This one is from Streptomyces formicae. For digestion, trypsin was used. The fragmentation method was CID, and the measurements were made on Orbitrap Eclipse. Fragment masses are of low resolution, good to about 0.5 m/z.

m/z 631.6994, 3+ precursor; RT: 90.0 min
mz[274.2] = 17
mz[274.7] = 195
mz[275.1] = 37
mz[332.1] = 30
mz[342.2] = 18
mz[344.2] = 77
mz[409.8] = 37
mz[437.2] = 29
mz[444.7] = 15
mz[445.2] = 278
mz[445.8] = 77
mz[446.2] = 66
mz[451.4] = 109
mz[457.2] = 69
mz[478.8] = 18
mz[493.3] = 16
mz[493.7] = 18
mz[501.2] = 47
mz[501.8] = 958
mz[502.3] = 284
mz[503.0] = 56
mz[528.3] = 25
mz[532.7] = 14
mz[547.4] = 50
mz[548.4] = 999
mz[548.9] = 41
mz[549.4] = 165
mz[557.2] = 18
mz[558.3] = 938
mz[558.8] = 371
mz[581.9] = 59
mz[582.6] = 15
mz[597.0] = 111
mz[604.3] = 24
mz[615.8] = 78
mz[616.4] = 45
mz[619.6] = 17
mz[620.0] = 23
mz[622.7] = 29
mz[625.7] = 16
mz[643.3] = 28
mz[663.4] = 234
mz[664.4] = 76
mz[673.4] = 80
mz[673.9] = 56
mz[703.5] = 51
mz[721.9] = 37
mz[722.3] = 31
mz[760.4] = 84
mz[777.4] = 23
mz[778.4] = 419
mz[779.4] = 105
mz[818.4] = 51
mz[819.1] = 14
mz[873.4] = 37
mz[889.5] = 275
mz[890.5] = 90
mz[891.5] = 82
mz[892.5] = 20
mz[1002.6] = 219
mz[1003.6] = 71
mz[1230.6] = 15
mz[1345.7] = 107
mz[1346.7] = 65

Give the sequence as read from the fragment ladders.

The 3+ precursor at m/z 631.6994 corresponds to a neutral mass of 1892.076 Da.

y series, C-terminal residue first, counted from water plus a proton (19.018):
y1 451.4: +432.4 = K(+304.21)
y2 548.4: +97.0 = P
y3 663.4: +115.0 = D
y4 778.4: +115.0 = D
y5 891.5: +113.1 = L/I
Final y -> MH+: 1001.6 = a stretch that the mass alone does not identify

Beginning at a proton (1.007), read the b ions from the N-terminus:
b? 604.3: +603.3 = possibly L/I + W, after taking off the terminal +304.21 (order not shown)
b? 703.5: +99.2 = V
b? 818.4: +114.9 = D
b? 889.5: +71.1 = A
b? 1002.6: +113.1 = L/I
b? 1345.7: +343.1 = a stretch that the mass alone does not identify
From the last b ion to the whole peptide (MH+ - H2O): 529.4 = possibly K(+304.21) + P (order not shown)

Together the steps give {603.3}VDALLDDPK(+304.21), with each open stretch written as its mass. Read L as L or I.

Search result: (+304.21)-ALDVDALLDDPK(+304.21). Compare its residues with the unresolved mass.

(+304.21)-ALD accounts for the 603.3 gap (calc. 603.355).
The whole peptide comes to 1892.075 Da, against 1892.076 measured.

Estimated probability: 99%
Peak labels: y2++ (274.7), y3++ (332.1), b6++ (445.2), y1 (451.4), b7++ (501.8), y2 (548.4), b8++ (558.3), b3 (604.3), b9++ (615.8), y3 (663.4), b10++ (673.4), b4 (703.5), b11++ (721.9), y4-H2O (760.4), y4 (778.4), y4 13C (779.4), b5 (818.4), y5-H2O (873.4), b6 (889.5), b6 13C (890.5), y5 (891.5), y5 13C (892.5), b7 (1002.6), b7 13C (1003.6), b10 (1345.7), b10 13C (1346.7)